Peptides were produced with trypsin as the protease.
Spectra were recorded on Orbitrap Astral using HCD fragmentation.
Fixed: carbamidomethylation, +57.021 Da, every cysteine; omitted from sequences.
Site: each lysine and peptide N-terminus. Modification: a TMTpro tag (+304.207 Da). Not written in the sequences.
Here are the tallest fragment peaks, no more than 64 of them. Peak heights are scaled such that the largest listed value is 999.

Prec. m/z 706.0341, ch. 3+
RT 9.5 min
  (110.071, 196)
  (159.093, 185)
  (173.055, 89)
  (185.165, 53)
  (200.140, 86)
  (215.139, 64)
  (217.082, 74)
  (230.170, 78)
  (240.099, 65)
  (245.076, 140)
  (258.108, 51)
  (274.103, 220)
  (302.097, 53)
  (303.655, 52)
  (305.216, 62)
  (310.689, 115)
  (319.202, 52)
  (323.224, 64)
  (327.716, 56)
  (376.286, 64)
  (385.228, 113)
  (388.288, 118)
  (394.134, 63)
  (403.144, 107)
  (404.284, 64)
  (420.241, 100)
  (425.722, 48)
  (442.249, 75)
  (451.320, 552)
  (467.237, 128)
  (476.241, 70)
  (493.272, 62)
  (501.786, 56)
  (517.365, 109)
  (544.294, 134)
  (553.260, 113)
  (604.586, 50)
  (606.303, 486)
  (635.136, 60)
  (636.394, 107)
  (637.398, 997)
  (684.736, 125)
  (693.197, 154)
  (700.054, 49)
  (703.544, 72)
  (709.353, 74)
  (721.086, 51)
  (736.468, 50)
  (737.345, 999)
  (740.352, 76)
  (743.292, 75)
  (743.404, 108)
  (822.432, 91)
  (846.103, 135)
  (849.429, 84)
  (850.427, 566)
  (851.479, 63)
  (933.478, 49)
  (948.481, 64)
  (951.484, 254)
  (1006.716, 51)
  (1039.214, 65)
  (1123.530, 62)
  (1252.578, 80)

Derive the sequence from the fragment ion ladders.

Charge 3+ and m/z 706.0341 put the neutral mass of the precursor at 2115.080 Da.

Take water plus a proton (19.018) as the start and read the y series from the C-terminus:
y1 451.320: +432.302 = K(+304.21)
y2 637.398: +186.078 = W
y3 736.468: +99.070 = V
How far from the last y ion to MH+? 1379.62 = a stretch that the mass alone does not identify

Series: b; read from: N-terminus; start: a proton (1.007):
b1 420.241: +419.234 = D with the terminal +304.21
b(n) 606.303: +186.062 = possibly W, or A + D, or E + G (order not shown)
b(n) 737.345: +131.042 = M
b(n) 850.427: +113.082 = L/I
b(n) 951.484: +101.057 = T
b(n) 1123.530: +172.046 = possibly D + G (order not shown)
b(n) 1252.578: +129.048 = E

Between the cleavages of b 1252.578 and y 736.468, by the precursor mass: 128.05 = Q

That gives D[186.062 Da]MLT[172.046 Da]EQVWK; these steps do not settle the rest. Leu and Ile weigh the same, so both are written L.

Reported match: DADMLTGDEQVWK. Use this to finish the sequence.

- AD: calculated 186.064, observed 186.062
- GD: calculated 172.048, observed 172.046
The peptide's calculated mass is 2115.080 Da.

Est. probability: 0.99
Explained peaks:
| m/z | ion |
|---|---|
| 737.35 | b4 |
| 637.40 | y2 |
| 850.43 | b5 |
| 451.32 | y1 |
| 606.30 | b3 |
| 951.48 | b6 |
| 274.10 | int TGD |
| 159.09 | immonium W |
| 245.08 | int DE |
| 310.69 | y2-17(2+) |
| 403.14 | int TGDE |
| 420.24 | b1 |
| 822.43 | a5 |
| 173.06 | int GD |
| 1252.58 | b9 |
| 709.35 | a4 |
| 217.08 | int DE-28 |
| 240.10 | int EQ-18 |
| 215.14 | int LT |
| 305.22 | cleaved tag |
| 1123.53 | b8 |
| 302.10 | int GDE |
| 319.20 | y2(2+) |
| 258.11 | int EQ |
| 736.47 | y3 |
| 933.48 | b6-18 |